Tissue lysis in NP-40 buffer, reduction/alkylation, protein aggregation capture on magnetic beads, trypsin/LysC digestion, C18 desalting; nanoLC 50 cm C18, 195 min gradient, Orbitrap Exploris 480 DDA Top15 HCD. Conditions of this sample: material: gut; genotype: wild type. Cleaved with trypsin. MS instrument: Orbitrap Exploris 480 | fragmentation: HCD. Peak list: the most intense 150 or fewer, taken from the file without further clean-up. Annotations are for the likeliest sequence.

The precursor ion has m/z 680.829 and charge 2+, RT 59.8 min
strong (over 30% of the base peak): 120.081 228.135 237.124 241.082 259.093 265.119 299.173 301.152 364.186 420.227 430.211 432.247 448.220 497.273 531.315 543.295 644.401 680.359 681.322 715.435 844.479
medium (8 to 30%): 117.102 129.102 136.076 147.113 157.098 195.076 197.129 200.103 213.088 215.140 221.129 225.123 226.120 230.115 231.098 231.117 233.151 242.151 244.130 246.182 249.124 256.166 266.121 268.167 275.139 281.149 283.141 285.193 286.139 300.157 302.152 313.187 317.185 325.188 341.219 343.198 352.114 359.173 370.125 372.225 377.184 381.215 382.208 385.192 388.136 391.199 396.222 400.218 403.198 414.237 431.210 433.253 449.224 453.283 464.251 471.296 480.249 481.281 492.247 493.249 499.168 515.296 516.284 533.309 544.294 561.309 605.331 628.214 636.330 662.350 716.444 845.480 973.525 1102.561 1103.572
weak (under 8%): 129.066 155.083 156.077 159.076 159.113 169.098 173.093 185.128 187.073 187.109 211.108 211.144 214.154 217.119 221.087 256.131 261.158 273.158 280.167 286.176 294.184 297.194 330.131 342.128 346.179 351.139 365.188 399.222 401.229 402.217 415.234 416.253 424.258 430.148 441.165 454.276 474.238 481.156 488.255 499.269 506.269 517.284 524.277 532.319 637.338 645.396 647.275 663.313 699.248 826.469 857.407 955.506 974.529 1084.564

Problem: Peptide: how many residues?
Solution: It contains 12 residues.

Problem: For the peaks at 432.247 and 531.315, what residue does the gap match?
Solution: A residue mass of 99.068, that of valine (V), matches the observed gap of 99.068.

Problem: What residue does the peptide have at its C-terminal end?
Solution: Lysine, written K.

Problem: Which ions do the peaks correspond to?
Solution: 129.10 y1-H2O, 147.11 y1, 231.10 a2, 241.08 b2-H2O, 246.18 y2, 259.09 b2, 286.14 int VGE, 330.13 int EEA, 341.22 int ALVG, 370.13 b3-H2O, 388.14 b3, 399.22 int LVGE, 414.24 y4-H2O, 432.25 y4, 433.25 y4 iso1, 499.17 b4-H2O, 531.32 y5, 532.32 y5 iso1, 628.21 b5-H2O, 644.40 y6, 699.25 b6-H2O, 715.44 y7, 716.44 y7 iso1, 826.47 y8-H2O, 844.48 y8, 845.48 y8 iso1, 955.51 y9-H2O, 973.53 y9, 974.53 y9 iso1, 1084.56 y10-H2O, 1102.56 y10, 1103.57 y10 iso1

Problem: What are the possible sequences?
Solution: EEEEEALVGEVK 99%

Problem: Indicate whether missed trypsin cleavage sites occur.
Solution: Count: 0.

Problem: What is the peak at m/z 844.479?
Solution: The ion y8 accounts for m/z 844.479: the last 8 residues (EALVGEVK), charge 1+.

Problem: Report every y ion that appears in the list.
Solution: y1, y2, y4, y5, y6, y7, y8, y9 and y10.

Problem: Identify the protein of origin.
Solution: Translocon-associated protein subunit alpha isoform X1 (ssr1, A0AC58IPQ8), residues 71 to 82.